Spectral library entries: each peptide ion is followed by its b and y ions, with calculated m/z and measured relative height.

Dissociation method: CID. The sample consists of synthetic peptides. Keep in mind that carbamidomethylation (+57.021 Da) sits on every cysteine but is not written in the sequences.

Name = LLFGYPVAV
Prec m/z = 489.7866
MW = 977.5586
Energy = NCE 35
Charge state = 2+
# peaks
189.123: 62 <y2>
227.175: 30 <b2>
288.192: 11 <y3>
374.244: 108 <b3>
385.245: 954 <y4>
431.265: 606 <b4>
548.308: 19 <y5>
594.329: 1000 <b5>
605.329: 60 <y6>
691.381: 9 <b6>
752.398: 39 <y7>
790.450: 135 <b7>
861.487: 208 <b8>
865.482: 16 <y8>
$$$$

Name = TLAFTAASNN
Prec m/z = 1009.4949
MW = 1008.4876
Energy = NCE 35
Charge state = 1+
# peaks
286.176: 3 <b3>
334.136: 41 <y3>
405.173: 136 <y4>
433.245: 44 <b4>
476.210: 273 <y5>
534.292: 137 <b5>
577.258: 532 <y6>
605.329: 587 <b6>
676.366: 1000 <b7>
724.326: 520 <y7>
763.398: 563 <b8>
795.363: 554 <y8>
877.441: 896 <b9>
908.447: 15 <y9>
$$$$

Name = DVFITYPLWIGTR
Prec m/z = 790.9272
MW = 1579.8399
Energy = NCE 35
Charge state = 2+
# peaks
276.167: 6 <y2>
333.188: 56 <y3>
362.171: 153 <b3>
373.221: 1 <y6 2+>
421.748: 2 <y7 2+>
446.272: 83 <y4>
475.255: 113 <b4>
503.279: 8 <y8 2+>
553.803: 4 <y9 2+>
576.303: 180 <b5>
610.345: 26 <y10 2+>
632.352: 62 <y5>
683.880: 229 <y11 2+>
733.414: 4 <y12 2+>
739.366: 259 <b6>
745.436: 19 <y6>
836.419: 9 <b7>
842.488: 1000 <y7>
949.503: 24 <b8>
1005.552: 464 <y8>
1106.599: 506 <y9>
1135.582: 45 <b9>
1219.683: 89 <y10>
1248.666: 55 <b10>
1305.688: 16 <b11>
1366.752: 11 <y11>
1406.735: 11 <b12>
$$$$

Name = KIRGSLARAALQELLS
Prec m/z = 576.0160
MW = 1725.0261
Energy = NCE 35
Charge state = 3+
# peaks
219.134: 24 <y2>
228.158: 1 <b4 2+>
242.186: 1 <b2>
328.216: 1 <b6 2+>
332.218: 3 <y3>
441.785: 5 <b8 2+>
455.309: 3 <b4>
461.261: 6 <y4>
477.304: 2 <b9 2+>
512.822: 8 <b10 2+>
536.311: 2 <y10 2+>
569.364: 7 <b11 2+>
589.319: 2 <y5>
592.854: 1 <y11 2+>
633.394: 46 <b12 2+>
636.370: 1 <y12 2+>
655.425: 1 <b6>
664.880: 1 <y13 2+>
697.915: 300 <b13 2+>
702.403: 3 <y6>
726.462: 1 <b7>
754.457: 1000 <b14 2+>
773.440: 1 <y7>
799.473: 5 <y15 2+>
810.999: 194 <b15 2+>
844.477: 1 <y8>
953.600: 1 <b9>
1071.616: 1 <y10>
1597.938: 1 <y15>
$$$$

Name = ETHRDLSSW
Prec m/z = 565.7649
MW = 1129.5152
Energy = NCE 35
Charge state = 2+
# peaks
205.097: 559 <y1>
292.129: 632 <y2>
368.156: 119 <b3>
376.688: 100 <b6 2+>
379.161: 230 <y3>
420.204: 139 <b7 2+>
450.720: 1000 <y7 2+>
463.720: 527 <b8 2+>
492.245: 113 <y4>
501.244: 449 <y8 2+>
524.258: 155 <b4>
607.272: 71 <y5>
639.284: 71 <b5>
752.369: 492 <b6>
763.373: 367 <y6>
839.401: 348 <b7>
900.432: 136 <y7>
926.433: 327 <b8>
1001.480: 12 <y8>
$$$$

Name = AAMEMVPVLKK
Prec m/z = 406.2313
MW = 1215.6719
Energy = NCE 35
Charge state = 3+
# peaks
143.081: 51 <b2>
147.113: 2 <y1>
194.650: 1 <y3 2+>
244.184: 1 <y4 2+>
274.122: 9 <b3>
275.208: 2 <y2>
292.710: 84 <y5 2+>
342.244: 13 <y6 2+>
388.292: 11 <y3>
407.765: 1 <y7 2+>
472.286: 119 <y8 2+>
487.360: 10 <y4>
534.205: 28 <b5>
537.806: 1000 <y9 2+>
573.325: 112 <y10 2+>
584.413: 65 <y5>
633.273: 16 <b6>
683.481: 1 <y6>
730.326: 1 <b7>
814.522: 5 <y7>
829.395: 1 <b8>
942.479: 1 <b9>
943.565: 1 <y8>
$$$$

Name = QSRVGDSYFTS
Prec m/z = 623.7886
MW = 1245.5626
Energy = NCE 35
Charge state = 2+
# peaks
207.098: 125 <y2>
216.098: 5 <b2>
322.162: 1 <b6 2+>
354.166: 63 <y3>
365.678: 2 <b7 2+>
372.199: 34 <b3>
447.209: 38 <b8 2+>
471.267: 45 <b4>
516.243: 11 <y9 2+>
517.229: 29 <y4>
520.743: 228 <b9 2+>
528.289: 30 <b5>
559.759: 5 <y10 2+>
571.267: 1000 <b10 2+>
604.261: 39 <y5>
643.316: 115 <b6>
719.288: 12 <y6>
730.348: 62 <b7>
776.310: 25 <y7>
875.378: 49 <y8>
893.411: 312 <b8>
1031.479: 34 <y9>
1040.480: 521 <b9>
1118.511: 4 <y10>
1141.527: 8 <b10>
$$$$

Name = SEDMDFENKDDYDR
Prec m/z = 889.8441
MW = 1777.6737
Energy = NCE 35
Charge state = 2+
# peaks
290.146: 19 <y2>
332.109: 155 <b3>
453.209: 375 <y3>
463.149: 22 <b4>
463.204: 22 <y7 2+>
527.725: 9 <y8 2+>
568.236: 414 <y4>
578.176: 119 <b5>
601.260: 260 <y9 2+>
606.230: 5 <b10 2+>
658.773: 156 <y10 2+>
663.743: 8 <b11 2+>
683.263: 385 <y5>
724.293: 1000 <y11 2+>
745.275: 15 <b12 2+>
781.807: 718 <y12 2+>
802.788: 16 <b13 2+>
811.358: 186 <y6>
846.328: 74 <y13 2+>
854.287: 153 <b7>
925.401: 427 <y7>
968.330: 28 <b8>
1054.444: 319 <y8>
1096.425: 30 <b9>
1201.512: 601 <y9>
1211.452: 258 <b10>
1316.539: 229 <y10>
1326.479: 344 <b11>
1447.579: 33 <y11>
1489.542: 27 <b12>
1562.606: 41 <y12>
1604.569: 214 <b13>
$$$$

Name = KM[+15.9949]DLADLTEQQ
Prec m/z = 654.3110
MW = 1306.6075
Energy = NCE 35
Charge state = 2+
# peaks
275.135: 250 <y2>
276.138: 56 <b2>
288.147: 1 <b5 2+>
345.660: 1 <b6 2+>
391.165: 27 <b3>
402.202: 7 <b7 2+>
404.178: 93 <y3>
452.726: 37 <b8 2+>
504.249: 234 <b4>
505.225: 629 <y4>
517.247: 43 <b9 2+>
575.286: 554 <b5>
581.276: 236 <b10 2+>
618.309: 355 <y5>
690.313: 395 <b6>
733.336: 385 <y6>
803.397: 1000 <b7>
804.373: 524 <y7>
904.444: 610 <b8>
917.457: 42 <y8>
1032.484: 56 <y9>
1033.487: 840 <b9>
1161.546: 753 <b10>
1179.520: 9 <y10>
$$$$

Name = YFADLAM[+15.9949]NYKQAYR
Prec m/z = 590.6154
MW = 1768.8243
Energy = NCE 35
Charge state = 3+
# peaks
175.119: 2 <y1>
269.143: 1 <y4 2+>
311.139: 130 <b2>
333.190: 4 <y5 2+>
338.182: 8 <y2>
382.176: 27 <b3>
409.219: 4 <y3>
414.722: 1 <y6 2+>
471.743: 7 <y7 2+>
497.203: 24 <b4>
537.278: 10 <y4>
545.261: 33 <y8 2+>
580.779: 142 <y9 2+>
610.287: 21 <b5>
617.284: 3 <b10 2+>
637.322: 86 <y10 2+>
665.373: 5 <y5>
681.313: 11 <b11 2+>
681.324: 11 <b6>
694.835: 174 <y11 2+>
716.832: 10 <b12 2+>
730.354: 1000 <y12 2+>
798.364: 4 <b13 2+>
803.888: 89 <y13 2+>
828.360: 9 <b7>
828.436: 9 <y6>
942.403: 1 <b8>
942.479: 1 <y7>
1089.515: 1 <y8>
1105.466: 2 <b9>
1233.561: 1 <b10>
$$$$

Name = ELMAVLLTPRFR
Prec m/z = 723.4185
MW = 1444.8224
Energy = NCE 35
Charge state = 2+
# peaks
243.134: 163 <b2>
322.187: 134 <y2>
374.174: 172 <b3>
395.240: 84 <y6 2+>
445.212: 181 <b4>
451.782: 148 <y7 2+>
478.288: 46 <y3>
501.316: 262 <y8 2+>
544.280: 214 <b5>
562.828: 162 <b10 2+>
575.341: 548 <y4>
602.355: 255 <y10 2+>
636.363: 174 <b11 2+>
657.364: 542 <b6>
658.897: 455 <y11 2+>
676.389: 1000 <y5>
770.448: 200 <b7>
789.473: 406 <y6>
902.557: 324 <y7>
968.549: 55 <b9>
1001.625: 165 <y8>
1072.663: 43 <y9>
1124.650: 78 <b10>
1203.703: 38 <y10>
1271.718: 150 <b11>
$$$$

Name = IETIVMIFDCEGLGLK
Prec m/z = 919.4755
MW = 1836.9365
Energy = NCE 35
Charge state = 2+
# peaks
260.197: 3 <y2>
317.218: 79 <y3>
344.182: 29 <b3>
430.302: 33 <y4>
446.216: 1 <y8 2+>
457.266: 47 <b4>
487.324: 109 <y5>
556.334: 93 <b5>
576.292: 3 <y10 2+>
616.366: 48 <y6>
641.812: 11 <y11 2+>
687.375: 182 <b6>
691.346: 7 <y12 2+>
747.888: 6 <y13 2+>
776.397: 172 <y7>
798.412: 54 <y14 2+>
800.459: 217 <b7>
862.934: 15 <y15 2+>
891.424: 531 <y8>
947.527: 83 <b8>
1038.492: 1000 <y9>
1062.554: 81 <b9>
1151.577: 449 <y10>
1222.585: 26 <b10>
1282.617: 550 <y11>
1351.627: 59 <b11>
1381.685: 234 <y12>
1408.649: 42 <b12>
1494.770: 36 <y13>
1521.733: 154 <b13>
1578.754: 45 <b14>
1595.817: 33 <y14>
1691.838: 150 <b15>
$$$$